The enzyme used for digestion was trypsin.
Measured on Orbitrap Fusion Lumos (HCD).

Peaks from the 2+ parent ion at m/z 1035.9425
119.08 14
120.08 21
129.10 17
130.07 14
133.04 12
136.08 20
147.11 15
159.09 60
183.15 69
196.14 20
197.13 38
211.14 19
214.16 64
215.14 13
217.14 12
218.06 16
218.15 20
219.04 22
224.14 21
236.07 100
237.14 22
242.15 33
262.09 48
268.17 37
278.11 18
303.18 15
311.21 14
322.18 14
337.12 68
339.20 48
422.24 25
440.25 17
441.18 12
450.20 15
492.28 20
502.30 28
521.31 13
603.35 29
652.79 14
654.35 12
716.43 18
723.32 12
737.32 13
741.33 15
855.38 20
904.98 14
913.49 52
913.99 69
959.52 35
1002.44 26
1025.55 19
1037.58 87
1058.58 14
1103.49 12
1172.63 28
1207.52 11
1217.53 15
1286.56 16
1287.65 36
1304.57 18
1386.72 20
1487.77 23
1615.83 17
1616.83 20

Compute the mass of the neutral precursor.
2069.870 Da [(m/z − 1.00728) × 2].

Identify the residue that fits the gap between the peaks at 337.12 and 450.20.
Taking the difference yields 113.08, in agreement with leucine or isoleucine (L/I), residue mass 113.08.

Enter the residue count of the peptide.
Number of residues: 18.

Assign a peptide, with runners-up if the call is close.
VHGFNDANFTNSWMLTC[Carbamidomethyl]G - 99%

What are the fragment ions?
{"236.07": "y(2)", "337.12": "y(3)", "159.09": "imm. W", "1002.44": "b(9)", "237.14": "b(2)", "120.08": "imm. F", "855.38": "b(8)", "1304.57": "b(12)", "1286.56": "b(12)-H2O", "218.06": "y(2)-H2O", "741.33": "b(7)", "1217.53": "b(11)", "450.20": "y(4)", "652.79": "b(12)++", "737.32": "b(13)-NH3++", "133.04": "imm. C(cam)", "1103.49": "b(10)", "723.32": "b(7)-H2O"}

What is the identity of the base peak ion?
Ion: y(2). m/z: 236.07. Corresponds to the last 2 residues (CG), charge 1+.

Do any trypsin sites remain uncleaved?
No.

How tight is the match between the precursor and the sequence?
The calculated m/z comes out at 1035.9435, for an error of -0.9 ppm.